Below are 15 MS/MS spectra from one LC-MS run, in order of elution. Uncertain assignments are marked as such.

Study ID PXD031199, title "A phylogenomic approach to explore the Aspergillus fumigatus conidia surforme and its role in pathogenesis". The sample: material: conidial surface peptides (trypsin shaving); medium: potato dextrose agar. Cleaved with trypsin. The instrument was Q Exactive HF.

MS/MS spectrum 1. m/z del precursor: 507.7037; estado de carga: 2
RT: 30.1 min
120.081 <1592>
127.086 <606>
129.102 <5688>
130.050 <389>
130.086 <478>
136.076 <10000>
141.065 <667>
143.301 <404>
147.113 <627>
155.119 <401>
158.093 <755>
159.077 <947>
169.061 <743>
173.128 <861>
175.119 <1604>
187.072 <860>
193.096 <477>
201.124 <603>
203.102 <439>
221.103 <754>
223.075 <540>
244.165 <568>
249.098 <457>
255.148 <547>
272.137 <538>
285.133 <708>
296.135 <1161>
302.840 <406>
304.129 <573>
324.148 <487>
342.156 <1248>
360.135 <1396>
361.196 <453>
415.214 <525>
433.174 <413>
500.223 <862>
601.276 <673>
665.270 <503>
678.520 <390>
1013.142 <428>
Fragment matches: none made
Peptide call: no confident match

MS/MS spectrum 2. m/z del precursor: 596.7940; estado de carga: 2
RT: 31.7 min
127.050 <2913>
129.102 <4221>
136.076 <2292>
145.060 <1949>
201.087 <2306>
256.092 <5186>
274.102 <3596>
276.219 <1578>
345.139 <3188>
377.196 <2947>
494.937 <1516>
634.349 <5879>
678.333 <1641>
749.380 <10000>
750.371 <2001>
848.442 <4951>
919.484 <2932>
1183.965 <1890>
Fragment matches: 848.442 y8, 919.484 y9 +A, 145.060 b2 +SG, 274.102 b3 +E, 345.139 b4 +A, 127.050 b2-18, 256.092 b3-18, 201.087 int. EA
Peptide call: SGEAIGATTVWT
Match confidence: low, 60%

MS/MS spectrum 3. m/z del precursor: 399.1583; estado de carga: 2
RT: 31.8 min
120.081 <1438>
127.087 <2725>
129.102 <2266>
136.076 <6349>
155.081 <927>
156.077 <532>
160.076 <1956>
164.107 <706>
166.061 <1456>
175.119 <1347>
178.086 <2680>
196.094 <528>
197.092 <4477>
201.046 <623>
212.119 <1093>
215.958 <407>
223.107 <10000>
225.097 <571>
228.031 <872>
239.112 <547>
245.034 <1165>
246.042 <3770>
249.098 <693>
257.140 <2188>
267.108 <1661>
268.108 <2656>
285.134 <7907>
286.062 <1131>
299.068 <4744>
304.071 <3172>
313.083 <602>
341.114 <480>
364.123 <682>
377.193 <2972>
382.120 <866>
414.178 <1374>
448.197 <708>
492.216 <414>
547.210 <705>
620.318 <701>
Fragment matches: none made
Peptide call: unidentified

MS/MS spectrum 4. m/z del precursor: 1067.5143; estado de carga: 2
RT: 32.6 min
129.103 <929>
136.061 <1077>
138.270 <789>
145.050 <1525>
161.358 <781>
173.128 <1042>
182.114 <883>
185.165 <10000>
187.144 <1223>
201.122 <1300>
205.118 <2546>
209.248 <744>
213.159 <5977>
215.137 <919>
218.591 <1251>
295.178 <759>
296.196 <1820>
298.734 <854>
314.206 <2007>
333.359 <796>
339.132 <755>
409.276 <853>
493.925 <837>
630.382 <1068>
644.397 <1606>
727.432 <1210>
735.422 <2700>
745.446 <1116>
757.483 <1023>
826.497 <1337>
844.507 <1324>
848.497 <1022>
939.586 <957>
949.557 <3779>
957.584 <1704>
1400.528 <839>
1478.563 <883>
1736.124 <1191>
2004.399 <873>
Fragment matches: none made
Peptide call: unassigned

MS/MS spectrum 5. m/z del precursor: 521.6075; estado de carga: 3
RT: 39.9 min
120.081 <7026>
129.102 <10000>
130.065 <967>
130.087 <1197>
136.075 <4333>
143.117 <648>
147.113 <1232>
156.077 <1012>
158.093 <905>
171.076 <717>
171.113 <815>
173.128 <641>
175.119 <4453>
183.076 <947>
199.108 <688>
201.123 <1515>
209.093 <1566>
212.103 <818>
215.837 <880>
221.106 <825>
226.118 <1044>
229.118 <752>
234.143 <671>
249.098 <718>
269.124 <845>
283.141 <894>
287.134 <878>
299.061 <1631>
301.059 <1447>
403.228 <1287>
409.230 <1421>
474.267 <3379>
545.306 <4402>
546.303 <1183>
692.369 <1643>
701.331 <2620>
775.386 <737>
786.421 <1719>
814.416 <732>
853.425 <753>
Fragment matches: 175.119 y1 +R, 403.228 y3 +VE, 474.267 y4 +A, 545.306 y5 +A, 692.369 y6 +F, 158.093 y1-17, 287.134 y2-17, 853.425 b8-18, 120.081 immonium F
Peptide call: NNLRQGSTFAAVER
Match confidence: high, 90%

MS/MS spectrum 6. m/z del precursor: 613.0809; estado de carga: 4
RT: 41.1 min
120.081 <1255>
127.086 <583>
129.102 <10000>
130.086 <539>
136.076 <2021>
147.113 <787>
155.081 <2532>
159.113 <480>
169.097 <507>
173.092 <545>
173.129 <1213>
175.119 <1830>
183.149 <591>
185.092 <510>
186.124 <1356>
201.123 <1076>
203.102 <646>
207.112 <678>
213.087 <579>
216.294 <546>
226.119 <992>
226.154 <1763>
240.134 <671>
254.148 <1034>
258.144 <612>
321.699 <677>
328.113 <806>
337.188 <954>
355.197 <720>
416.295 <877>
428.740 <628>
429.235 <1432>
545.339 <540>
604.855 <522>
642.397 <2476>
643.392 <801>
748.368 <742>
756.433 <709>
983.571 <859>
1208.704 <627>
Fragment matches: 175.119 y1 +R, 416.295 y3 +KL, 545.339 y4 +E, 642.397 y5 +P, 321.699 y5^2+, 756.433 y6 +N, 983.571 y8 +NL, 1208.704 y10 +PK, 604.855 y10^2+, 186.124 b2 +GK, 169.097 b2-17, 240.134 int. GVT-18, 254.148 int. PGV, 258.144 int. GVT, 337.188 int. EPK-18, 355.197 int. EPK
Peptide call: GKPGVTVTQDEEPKNLNPEKLR
Match confidence: high, 90%

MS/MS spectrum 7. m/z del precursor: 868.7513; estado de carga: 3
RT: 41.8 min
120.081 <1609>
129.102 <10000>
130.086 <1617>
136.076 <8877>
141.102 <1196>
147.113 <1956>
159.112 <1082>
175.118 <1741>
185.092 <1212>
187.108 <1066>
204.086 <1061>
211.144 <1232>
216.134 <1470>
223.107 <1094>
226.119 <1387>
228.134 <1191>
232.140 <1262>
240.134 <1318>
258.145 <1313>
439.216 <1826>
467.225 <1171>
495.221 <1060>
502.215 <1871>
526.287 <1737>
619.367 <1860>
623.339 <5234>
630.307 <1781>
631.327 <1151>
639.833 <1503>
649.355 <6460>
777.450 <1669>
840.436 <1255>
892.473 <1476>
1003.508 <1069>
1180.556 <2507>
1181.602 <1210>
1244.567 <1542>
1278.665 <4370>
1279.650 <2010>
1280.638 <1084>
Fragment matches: 147.113 y1 +K, 439.216 y3 +YE, 649.355 y5 +PI, 777.450 y6 +K, 892.473 y7 +D, 1181.602 y10 +STT, 1278.665 y11 +P, 639.833 y11^2+, 187.108 b2 +VS, 129.102 y1-18, 130.086 y1-17, 258.145 y2-18, 1244.567 y22-17^2+, 159.112 a2, 185.092 int. PS, 211.144 int. PI, 216.134 int. SK, 502.215 int. KDEE, 630.307 int. PSTTDK, 136.076 immonium Y
Peptide call: VSKDEEM[Oxidation]LGSYAPSTTDKPIYEK
Match confidence: high, 90%

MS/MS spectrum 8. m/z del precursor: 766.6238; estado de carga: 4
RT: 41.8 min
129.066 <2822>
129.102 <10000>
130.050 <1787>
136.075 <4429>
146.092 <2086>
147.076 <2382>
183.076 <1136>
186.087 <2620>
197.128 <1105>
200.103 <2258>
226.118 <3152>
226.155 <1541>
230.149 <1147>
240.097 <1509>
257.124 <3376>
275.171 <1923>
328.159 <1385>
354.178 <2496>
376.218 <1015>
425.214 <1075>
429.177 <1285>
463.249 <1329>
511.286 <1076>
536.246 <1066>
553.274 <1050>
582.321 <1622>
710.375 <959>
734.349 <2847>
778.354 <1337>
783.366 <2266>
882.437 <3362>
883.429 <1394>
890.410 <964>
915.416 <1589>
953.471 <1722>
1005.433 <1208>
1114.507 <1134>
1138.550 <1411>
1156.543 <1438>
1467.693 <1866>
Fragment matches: none made
Peptide call: none found

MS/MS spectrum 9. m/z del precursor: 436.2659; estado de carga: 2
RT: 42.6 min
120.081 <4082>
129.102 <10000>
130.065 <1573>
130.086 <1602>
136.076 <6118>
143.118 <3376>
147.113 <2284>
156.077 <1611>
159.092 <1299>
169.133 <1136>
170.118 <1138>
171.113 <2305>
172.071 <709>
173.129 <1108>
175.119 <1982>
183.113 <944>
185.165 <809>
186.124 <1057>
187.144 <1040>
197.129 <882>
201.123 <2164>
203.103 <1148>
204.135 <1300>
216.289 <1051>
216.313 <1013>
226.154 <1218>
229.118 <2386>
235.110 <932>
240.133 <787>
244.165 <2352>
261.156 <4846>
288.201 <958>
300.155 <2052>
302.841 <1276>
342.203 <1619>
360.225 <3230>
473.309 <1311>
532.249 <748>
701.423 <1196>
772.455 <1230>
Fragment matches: 147.113 y1 +K, 204.135 y2 +G, 261.156 y3 +G, 360.225 y4 +V, 473.309 y5 +L, 701.423 y7 +DL, 772.455 y8 +A, 171.113 b2 +VA, 129.102 y1-18, 130.086 y1-17, 186.124 y2-18, 143.118 a2, 300.155 int. ADL, 342.203 int. DLL
Peptide call: VADLLVGGK
Match confidence: very high, 99%

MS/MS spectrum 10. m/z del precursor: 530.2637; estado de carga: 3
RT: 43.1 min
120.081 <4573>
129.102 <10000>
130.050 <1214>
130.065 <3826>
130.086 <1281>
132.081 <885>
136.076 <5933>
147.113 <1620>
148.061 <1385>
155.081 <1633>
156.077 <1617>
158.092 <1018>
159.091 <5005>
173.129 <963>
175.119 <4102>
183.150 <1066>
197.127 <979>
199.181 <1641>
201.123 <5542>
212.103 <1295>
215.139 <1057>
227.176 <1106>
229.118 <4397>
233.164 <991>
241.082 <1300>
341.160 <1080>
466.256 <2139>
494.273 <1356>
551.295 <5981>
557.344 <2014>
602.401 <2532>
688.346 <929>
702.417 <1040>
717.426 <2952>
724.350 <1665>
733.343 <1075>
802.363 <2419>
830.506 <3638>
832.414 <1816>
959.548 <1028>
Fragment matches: 175.119 y1 +R, 494.273 y4 +FAT, 551.295 y5 +G, 688.346 y6 +H, 802.363 b8, 158.092 y1-17, 120.081 immonium F
Peptide call: GSSDLARDVHGFATR
Match confidence: high, 90%

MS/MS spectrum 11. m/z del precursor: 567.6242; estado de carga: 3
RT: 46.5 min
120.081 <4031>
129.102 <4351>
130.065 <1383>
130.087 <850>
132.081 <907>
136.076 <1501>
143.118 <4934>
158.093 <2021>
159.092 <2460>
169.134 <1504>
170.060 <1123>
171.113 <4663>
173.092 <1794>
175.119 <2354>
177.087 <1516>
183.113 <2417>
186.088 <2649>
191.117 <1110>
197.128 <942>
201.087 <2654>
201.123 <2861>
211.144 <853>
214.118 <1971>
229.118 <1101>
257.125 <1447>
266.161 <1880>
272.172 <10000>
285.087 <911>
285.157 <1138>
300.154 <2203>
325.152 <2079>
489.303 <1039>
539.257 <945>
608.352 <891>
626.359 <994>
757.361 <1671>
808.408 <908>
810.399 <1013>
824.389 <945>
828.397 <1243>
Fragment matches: 177.087 y2 +SA, 489.303 y5 +KAL, 626.359 y6 +H, 171.113 b2 +VA, 300.154 b3 +E, 608.352 y6-18, 757.361 y15-17^2+, 143.118 a2, 257.125 int. NAA, 285.157 int. VNA, 120.081 immonium F
Peptide call: VAEVNAAFDSAHKALSA
Match confidence: high, 90%

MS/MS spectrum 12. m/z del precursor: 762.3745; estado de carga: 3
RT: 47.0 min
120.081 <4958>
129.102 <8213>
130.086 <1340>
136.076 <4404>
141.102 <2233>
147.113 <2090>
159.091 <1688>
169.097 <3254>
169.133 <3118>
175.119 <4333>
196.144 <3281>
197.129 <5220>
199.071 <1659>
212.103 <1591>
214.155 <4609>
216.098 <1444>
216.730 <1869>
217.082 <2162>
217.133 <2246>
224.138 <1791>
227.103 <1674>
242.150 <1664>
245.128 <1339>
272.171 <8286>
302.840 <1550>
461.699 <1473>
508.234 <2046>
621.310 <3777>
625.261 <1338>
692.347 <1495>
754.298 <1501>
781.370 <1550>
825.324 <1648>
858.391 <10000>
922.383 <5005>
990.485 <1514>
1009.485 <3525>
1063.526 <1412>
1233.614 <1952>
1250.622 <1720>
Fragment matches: 175.119 y1 +R, 625.261 y5, 754.298 y6 +E, 922.383 y8 +PA, 461.699 y8^2+, 242.150 b2 +QL, 1250.622 b11, 858.391 y8-64, 224.138 b2-18, 1233.614 b11-17, 214.155 a2
Peptide call: QLPPSRDDLVEIPAESSM[Oxidation]ER
Match confidence: high, 90%

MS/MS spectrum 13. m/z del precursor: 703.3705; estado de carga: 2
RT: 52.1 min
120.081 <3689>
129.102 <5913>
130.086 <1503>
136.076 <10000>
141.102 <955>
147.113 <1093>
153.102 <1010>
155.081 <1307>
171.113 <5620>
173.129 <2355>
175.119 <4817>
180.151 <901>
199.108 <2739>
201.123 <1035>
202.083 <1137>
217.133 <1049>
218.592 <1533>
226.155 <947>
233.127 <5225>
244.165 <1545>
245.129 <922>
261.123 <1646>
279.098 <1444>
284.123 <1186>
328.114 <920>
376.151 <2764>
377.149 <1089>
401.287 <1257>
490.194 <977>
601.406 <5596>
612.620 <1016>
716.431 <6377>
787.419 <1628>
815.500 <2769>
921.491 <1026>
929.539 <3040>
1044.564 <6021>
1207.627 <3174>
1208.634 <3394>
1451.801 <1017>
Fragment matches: 175.119 y1 +R, 401.287 y3 +LI, 601.406 y5 +TV, 716.431 y6 +D, 815.500 y7 +V, 929.539 y8 +N, 1044.564 y9 +D, 1207.627 y10 +Y, 199.108 b2 +TP, 171.113 a2, 173.129 int. TV-28, 201.123 int. TV, 233.127 int. PY-28, 261.123 int. PY, 279.098 int. YD, 376.151 int. PYD, 490.194 int. PYDN, 136.076 immonium Y, 1208.634 y10 M+1
Peptide call: TPYDNVDTVLIR
Match confidence: very high, 99%

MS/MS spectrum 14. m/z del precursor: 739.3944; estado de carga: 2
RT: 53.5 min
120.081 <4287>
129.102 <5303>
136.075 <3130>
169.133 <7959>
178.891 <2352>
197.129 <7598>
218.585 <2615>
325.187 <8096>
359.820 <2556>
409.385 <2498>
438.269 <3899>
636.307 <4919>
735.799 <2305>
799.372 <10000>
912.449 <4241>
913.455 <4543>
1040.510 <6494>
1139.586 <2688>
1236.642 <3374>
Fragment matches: 636.307 y6, 799.372 y7 +Y, 912.449 y8 +L, 1040.510 y9 +Q, 1139.586 y10 +V, 1236.642 y11 +P, 438.269 b5, 169.133 int. PV-28, 197.129 int. PV, 325.187 int. PVQ, 136.075 immonium Y, 913.455 y8 M+1
Peptide call: AGIPVQLYGYGSPR
Match confidence: high, 90%

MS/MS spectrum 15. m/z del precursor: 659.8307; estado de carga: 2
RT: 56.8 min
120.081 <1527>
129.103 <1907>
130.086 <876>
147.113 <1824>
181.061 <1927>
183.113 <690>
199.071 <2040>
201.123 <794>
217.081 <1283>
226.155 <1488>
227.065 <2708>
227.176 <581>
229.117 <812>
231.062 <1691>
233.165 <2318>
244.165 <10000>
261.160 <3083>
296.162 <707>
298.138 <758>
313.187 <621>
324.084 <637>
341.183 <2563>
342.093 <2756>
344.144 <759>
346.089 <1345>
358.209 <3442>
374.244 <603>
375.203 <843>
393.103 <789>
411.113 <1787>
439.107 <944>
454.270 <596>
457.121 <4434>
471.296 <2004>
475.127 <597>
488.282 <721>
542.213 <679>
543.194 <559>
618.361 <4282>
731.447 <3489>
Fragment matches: none made
Peptide call: unknown